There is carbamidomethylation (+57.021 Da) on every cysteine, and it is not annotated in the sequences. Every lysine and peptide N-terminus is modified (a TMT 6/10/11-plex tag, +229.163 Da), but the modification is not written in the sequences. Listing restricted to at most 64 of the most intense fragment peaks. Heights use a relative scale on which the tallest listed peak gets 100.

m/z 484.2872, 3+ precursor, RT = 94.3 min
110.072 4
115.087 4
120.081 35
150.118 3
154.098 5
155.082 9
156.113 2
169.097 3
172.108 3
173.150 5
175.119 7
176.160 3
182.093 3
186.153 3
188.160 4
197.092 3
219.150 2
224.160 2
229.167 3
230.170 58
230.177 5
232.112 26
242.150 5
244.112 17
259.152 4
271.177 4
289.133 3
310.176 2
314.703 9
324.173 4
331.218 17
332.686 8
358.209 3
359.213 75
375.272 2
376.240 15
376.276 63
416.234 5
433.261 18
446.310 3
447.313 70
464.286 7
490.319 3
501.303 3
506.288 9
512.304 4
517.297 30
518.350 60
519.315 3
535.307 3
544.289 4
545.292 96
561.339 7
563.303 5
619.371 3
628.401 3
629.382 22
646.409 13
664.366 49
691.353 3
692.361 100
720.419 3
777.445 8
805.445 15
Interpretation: EWFLQAAK (prob. 0.99)
Elemental formula: C64[13C]8H109N13[15N]2O16
Calculated mass: 1449.8386 Da
Intensity explained: 74%
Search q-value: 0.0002
From protein: Glucose-6-phosphate isomerase (GPI, P06744)
Organism: Homo sapiens
Measured neutral mass: 1449.840 Da
Stretches of unproven order: none
Assignments:
  120.081 immonium F
  224.160 y2++
  230.170 tag ion
  242.150 internal-LQ
  331.218 a1
  359.213 b1
  376.276 y1
  447.313 y2
  517.297 a2
  518.350 y3
  545.292 b2
  628.401 y4-H2O
  629.382 y4-NH3
  646.409 y4
  664.366 a3
  692.361 b3
  777.445 a4
  805.445 b4

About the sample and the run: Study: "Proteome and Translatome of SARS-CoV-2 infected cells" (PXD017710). The analysed material came from Homo sapiens. The sample: run type: fraction series; material: cells; fraction: 7. For digestion, trypsin was used. Note that the data were acquired on Q Exactive HF with HCD fragmentation.